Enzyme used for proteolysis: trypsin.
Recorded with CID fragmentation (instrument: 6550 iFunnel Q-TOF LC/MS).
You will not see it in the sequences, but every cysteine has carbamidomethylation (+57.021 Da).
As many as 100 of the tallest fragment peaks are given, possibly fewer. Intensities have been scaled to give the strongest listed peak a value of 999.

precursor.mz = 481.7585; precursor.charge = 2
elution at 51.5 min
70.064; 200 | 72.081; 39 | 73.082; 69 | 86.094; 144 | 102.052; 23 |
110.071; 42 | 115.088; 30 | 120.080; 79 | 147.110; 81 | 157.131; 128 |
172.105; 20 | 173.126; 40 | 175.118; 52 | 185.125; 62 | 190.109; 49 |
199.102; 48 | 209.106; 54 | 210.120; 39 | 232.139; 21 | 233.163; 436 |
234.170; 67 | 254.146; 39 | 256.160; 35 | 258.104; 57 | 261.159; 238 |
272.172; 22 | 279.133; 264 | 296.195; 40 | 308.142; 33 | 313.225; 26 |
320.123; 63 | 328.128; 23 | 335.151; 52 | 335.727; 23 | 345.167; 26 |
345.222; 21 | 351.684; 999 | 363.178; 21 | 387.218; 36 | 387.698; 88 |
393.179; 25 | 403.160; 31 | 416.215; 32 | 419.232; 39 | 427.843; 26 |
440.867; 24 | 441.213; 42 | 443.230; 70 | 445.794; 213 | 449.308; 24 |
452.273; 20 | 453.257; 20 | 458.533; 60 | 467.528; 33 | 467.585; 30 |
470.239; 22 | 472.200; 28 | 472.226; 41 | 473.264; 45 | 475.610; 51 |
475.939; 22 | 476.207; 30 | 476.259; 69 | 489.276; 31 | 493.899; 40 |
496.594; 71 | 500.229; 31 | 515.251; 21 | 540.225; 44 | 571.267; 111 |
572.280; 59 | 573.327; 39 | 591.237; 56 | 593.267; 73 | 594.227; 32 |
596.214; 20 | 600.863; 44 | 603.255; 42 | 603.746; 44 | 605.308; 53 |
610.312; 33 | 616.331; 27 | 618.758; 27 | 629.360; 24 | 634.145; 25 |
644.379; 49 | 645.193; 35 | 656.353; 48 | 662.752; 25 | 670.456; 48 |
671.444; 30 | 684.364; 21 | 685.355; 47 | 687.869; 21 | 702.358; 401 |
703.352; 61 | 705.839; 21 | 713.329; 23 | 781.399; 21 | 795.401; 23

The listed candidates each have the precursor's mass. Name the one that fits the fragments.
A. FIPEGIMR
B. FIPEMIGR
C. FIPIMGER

Answer: B
Matches (b and y ions) = 6 for A, 8 for B and 5 for C.

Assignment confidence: confident
Interpreted peaks:
m/z 70.06: immonium P
m/z 86.09: immonium L/I
m/z 120.08: immonium F
m/z 175.12: y1
m/z 232.14: y2
m/z 233.16: a2
m/z 261.16: b2
m/z 345.22: y3
m/z 351.68: y6 2+
m/z 476.26: y4
m/z 605.31: y5
m/z 702.36: y6